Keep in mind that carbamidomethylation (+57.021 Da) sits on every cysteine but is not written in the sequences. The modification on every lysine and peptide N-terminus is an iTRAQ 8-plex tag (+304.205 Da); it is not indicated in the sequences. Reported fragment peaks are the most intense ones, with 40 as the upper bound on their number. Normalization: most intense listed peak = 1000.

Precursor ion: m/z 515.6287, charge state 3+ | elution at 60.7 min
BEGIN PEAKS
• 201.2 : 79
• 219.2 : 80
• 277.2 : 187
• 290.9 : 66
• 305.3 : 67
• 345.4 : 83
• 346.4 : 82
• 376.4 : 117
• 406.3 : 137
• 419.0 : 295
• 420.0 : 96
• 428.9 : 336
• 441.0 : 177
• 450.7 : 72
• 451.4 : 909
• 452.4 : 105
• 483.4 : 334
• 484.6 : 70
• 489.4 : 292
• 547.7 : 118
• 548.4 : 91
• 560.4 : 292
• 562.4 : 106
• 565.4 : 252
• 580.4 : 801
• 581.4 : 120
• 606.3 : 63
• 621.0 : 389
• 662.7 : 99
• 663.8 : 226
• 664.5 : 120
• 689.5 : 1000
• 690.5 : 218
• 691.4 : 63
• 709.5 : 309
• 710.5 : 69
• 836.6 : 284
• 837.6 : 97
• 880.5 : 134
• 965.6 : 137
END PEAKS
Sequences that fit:
  ALAEFEEK, probability 99%
Modified residues: only the fixed ones; Theoretical neutral mass: 1543.8707 Da; Precursor mass error: -4.2 ppm; Bond coverage: 7 of 7; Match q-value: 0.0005
Peaks accounted for: 290.9 is y2^2, 345.4 is b4^2, 376.4 is b1, 419.0 is b5^2, 428.9 is y4^2, 451.4 is y1, 452.4 is y1+i, 483.4 is b6^2, 489.4 is b2, 547.7 is b7^2, 560.4 is b3, 562.4 is y2-18, 580.4 is y2, 581.4 is y2+i, 689.5 is b4, 690.5 is b4+i, 709.5 is y3, 710.5 is y3+i, 836.6 is b5, 837.6 is b5+i, 965.6 is b6

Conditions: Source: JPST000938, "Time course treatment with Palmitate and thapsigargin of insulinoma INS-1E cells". Origin (species): Rattus rattus. Sample conditions: material: INS-1E insulinoma cells; strain: INS-1E. The proteins were cleaved with trypsin. Note that the data were acquired on LTQ Orbitrap Velos with CID fragmentation. Expect fragment mass errors of up to 0.5 m/z.